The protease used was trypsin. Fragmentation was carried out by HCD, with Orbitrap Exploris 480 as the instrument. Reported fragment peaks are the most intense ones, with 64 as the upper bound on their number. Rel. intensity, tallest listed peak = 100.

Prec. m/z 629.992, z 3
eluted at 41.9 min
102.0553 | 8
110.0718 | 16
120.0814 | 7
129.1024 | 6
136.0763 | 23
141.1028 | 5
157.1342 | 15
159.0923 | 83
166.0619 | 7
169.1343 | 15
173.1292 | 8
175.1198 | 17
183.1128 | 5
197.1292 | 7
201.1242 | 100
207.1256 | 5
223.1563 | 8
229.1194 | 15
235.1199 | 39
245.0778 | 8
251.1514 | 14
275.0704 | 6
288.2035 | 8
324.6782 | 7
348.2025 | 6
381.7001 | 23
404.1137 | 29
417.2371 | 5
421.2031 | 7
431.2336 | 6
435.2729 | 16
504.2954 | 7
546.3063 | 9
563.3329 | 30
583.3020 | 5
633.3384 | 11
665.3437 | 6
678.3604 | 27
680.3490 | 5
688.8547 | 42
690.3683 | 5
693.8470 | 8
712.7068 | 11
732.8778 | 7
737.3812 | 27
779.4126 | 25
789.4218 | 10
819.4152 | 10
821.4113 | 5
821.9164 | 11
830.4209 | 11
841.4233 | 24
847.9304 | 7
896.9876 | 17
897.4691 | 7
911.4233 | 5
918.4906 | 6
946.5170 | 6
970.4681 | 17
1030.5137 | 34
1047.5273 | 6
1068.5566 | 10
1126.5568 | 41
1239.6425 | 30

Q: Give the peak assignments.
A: 175.1198 [y1], 288.2035 [y2], 435.2729 [y3], 563.3329 [y4], 678.3604 [y5], 841.4233 [y6], 970.4681 [y7], 1126.5568 [y9], 1239.6425 [y10], 688.8547 [y11 2+], 737.3812 [y12 2+], 830.4209 [y13 2+], 229.1194 [b2], 381.7001 [b6 2+], 819.4152 [b7], 918.4906 [b8], 1047.5273 [b9], 546.3063 [y4-NH3], 821.4113 [y13-H2O 2+], 201.1242 [a2], 207.1256 [int(PH-CO)], 223.1563 [int(HL-CO)], 235.1199 [int(PH)], 251.1514 [int(HL)], 348.2025 [int(PHL)], 421.2031 [int(WPH)], 504.2954 [int(PHLGV)], 633.3384 [int(PHLGVE)], 102.0553 [imm. E], 110.0718 [imm. H], 120.0814 [imm. F], 136.0763 [imm. Y], 159.0923 [imm. W]

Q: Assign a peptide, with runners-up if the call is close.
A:
1. DLWPHLGVEYDQFIR (prob. 0.99)

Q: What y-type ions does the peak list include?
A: y1, y2, y3, y4, y5, y6, y7, y9, y10, y11, y12 and y13.

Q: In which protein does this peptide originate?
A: Methionine--tRNA ligase (metG, Q72AE2, Nitratidesulfovibrio vulgaris), residues 79 to 93.

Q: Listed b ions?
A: b2, b6, b7, b8 and b9.

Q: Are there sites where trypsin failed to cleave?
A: No.